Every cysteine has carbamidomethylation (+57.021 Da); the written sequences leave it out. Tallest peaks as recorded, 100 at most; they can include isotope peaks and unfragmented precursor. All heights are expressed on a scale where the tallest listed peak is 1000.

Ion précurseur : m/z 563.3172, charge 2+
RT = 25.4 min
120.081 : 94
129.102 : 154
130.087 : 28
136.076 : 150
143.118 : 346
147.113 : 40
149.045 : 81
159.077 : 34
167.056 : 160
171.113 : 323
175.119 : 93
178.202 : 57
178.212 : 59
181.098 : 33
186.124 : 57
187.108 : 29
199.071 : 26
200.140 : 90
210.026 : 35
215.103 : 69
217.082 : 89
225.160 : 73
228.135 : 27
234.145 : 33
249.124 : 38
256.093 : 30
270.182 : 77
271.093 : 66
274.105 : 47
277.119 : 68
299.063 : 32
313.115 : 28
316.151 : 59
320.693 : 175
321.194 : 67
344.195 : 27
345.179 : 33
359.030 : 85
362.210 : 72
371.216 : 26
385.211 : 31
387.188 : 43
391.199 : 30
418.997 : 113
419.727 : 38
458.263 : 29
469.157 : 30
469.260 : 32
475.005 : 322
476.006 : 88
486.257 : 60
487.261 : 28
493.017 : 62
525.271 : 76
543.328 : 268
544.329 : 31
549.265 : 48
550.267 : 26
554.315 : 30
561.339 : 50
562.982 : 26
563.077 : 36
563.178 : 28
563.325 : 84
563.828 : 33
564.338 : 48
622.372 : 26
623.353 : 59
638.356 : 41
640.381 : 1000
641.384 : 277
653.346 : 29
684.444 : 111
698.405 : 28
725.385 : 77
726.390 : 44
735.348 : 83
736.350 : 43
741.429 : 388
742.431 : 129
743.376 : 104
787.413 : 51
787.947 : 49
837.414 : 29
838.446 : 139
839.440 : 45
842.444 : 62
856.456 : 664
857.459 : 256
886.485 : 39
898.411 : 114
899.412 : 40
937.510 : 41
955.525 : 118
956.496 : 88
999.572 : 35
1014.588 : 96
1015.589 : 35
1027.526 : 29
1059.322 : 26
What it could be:
1. GLVDTPPSALR (secure, 99%)
Modified residues: none | Share of listed intensity explained: 54% | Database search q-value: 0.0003 | Organism: Homo sapiens | Residues the ladder does not order: G1-L2, P7-L10
Annotated peaks: 175.119 (y1), 543.328 (y5), 640.381 (y6), 320.693 (y6^2+), 741.429 (y7), 371.216 (y7^2+), 856.456 (y8), 955.525 (y9), 171.113 (b2), 270.182 (b3), 385.211 (b4), 486.257 (b5), 622.372 (y6-H2O), 623.353 (y6-NH3), 362.210 (y7-H2O^2+), 419.727 (y8-H2O^2+), 937.510 (y9-H2O), 469.260 (y9-H2O^2+), 143.118 (a2), 458.263 (a5), 554.315 (precursor-H2O^2+), 159.077 (SA internal), 187.108 (VD-CO internal), 199.071 (DT-H2O internal), 215.103 (VD internal), 217.082 (DT internal), 316.151 (VDT internal), 321.194 (y6^2+ 13C), 487.261 (b5 13C), 544.329 (y5 13C), 641.384 (y6 13C), 742.431 (y7 13C), 857.459 (y8 13C)

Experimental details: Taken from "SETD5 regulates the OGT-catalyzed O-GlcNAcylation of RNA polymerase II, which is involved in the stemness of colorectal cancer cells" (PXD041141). The origin of the sample is Homo sapiens. The study asks how SETD5 drives stemness of colorectal cancer cells and whether it mediates OGT-catalyzed O-GlcNAcylation of RNA polymerase II. For mass spectrometry, Flag-tagged SETD5 was expressed in HEK293T cells together with OGT under OGA inhibitor (Thiamet-G) treatment, immunoprecipitated, and gel-digested to map its O-GlcNAcylation sites. Experimental condition: material: cells; genotype: overexpression of Flag-tagged SETD5 and OGT; treatment: Thiamet-G (OGA inhibitor); extract: anti-FLAG immunoprecipitation, SETD5 gel band in-gel tryptic digest. The peptides result from digestion with trypsin. MS instrument: Orbitrap Fusion Lumos | fragmentation: HCD.